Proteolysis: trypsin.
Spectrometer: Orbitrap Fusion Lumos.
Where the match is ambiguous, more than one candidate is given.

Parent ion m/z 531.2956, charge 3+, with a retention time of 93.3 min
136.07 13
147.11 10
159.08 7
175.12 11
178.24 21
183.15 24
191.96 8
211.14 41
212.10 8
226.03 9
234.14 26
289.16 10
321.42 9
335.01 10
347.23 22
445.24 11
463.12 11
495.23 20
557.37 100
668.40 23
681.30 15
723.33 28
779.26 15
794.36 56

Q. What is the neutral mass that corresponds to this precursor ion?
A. Result 1590.865 Da; calc: (m/z − 1.00728) × 3.

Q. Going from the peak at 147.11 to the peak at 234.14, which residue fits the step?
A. The residue mass of serine (S) is 87.03, which matches the gap of 87.03.

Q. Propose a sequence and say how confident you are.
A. LPYAYDALQPIISK [0.99]

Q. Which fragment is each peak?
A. 136.07: immonium Y, 147.11: y1, 183.15: a2, 211.14: b2, 234.14: y2, 347.23: y3, 445.24: b4, 495.23: int(PYAY), 557.37: y5, 668.40: y6-NH3, 723.33: b6, 794.36: b7

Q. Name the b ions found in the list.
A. b2, b4, b6 and b7.

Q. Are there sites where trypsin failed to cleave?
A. There are none.